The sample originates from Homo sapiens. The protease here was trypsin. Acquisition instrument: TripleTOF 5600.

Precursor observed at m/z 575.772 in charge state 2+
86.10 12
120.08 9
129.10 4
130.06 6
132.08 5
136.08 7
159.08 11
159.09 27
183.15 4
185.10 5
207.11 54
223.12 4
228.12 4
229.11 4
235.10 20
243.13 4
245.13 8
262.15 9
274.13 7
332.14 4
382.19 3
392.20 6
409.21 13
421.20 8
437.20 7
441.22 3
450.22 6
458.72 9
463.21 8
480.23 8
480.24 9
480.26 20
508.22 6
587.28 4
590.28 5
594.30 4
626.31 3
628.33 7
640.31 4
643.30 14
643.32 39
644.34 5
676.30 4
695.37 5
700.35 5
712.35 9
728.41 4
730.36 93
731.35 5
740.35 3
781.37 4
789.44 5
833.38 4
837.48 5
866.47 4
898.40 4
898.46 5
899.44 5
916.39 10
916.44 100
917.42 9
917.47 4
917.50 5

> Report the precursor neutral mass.
1149.529 Da, obtained as 2 × (m/z − 1.00728).

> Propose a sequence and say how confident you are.
SFWSYAFSR, 99%

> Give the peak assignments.
120.08 (imm F) | 136.08 (imm Y) | 159.09 (imm W) | 207.11 (a2) | 235.10 (b2) | 245.13 (y2-NH3) | 262.15 (y2) | 409.21 (y3) | 458.72 (y7++) | 480.26 (y4) | 508.22 (b4) | 643.32 (y5) | 712.35 (y6-H2O) | 730.36 (y6) | 916.44 (y7)

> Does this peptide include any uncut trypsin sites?
None present.

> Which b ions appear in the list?
b2 and b4.